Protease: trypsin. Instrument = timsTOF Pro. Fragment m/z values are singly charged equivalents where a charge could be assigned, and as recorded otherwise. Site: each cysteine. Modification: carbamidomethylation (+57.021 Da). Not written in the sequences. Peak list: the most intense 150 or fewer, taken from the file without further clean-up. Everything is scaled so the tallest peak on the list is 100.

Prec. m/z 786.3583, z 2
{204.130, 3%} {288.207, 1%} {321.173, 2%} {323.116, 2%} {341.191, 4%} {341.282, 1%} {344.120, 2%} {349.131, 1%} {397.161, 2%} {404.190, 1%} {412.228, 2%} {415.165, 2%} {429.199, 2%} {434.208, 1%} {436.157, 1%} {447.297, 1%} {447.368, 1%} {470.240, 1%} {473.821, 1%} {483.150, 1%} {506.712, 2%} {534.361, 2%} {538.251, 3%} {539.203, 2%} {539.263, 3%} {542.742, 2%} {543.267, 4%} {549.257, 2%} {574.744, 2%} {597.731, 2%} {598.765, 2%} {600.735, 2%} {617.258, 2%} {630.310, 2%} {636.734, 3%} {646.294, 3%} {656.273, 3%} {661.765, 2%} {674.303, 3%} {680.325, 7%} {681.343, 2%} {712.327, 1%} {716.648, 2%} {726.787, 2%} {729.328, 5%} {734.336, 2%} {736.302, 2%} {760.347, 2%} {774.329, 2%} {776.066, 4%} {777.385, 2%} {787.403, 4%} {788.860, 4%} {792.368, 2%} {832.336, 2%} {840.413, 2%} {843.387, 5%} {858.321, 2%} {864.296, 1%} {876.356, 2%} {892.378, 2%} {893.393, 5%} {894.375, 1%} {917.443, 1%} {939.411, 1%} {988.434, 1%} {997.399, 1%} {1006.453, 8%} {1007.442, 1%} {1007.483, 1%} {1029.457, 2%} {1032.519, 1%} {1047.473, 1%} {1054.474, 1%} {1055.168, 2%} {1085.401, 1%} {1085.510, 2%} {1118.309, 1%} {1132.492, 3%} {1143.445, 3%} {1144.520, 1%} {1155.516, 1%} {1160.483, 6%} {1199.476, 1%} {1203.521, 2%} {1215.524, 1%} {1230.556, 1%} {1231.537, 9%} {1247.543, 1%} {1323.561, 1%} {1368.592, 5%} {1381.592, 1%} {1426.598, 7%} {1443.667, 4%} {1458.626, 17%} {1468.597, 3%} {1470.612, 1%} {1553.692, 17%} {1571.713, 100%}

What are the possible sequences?
1. LNNSHYYHMAHGK 99%

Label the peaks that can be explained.
y2 at 204.130, y3 at 341.191, y4 at 412.228, y5 at 543.267, y6 at 680.325, y7 at 843.387, y8 at 1006.453, y10 at 1230.556, y12 at 1458.626, b6 at 729.328, b7 at 892.378, b8 at 1029.457, b9 at 1160.483, b10 at 1231.537, b11 at 1368.592, b8-17(2+) at 506.712, b9-17 at 1143.445, a9 at 1132.492, precursor at 1571.713, int(MAHG) at 397.161

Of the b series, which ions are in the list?
b6, b7, b8, b9, b10 and b11.

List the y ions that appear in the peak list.
y2, y3, y4, y5, y6, y7, y8, y10 and y12.

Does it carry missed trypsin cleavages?
None.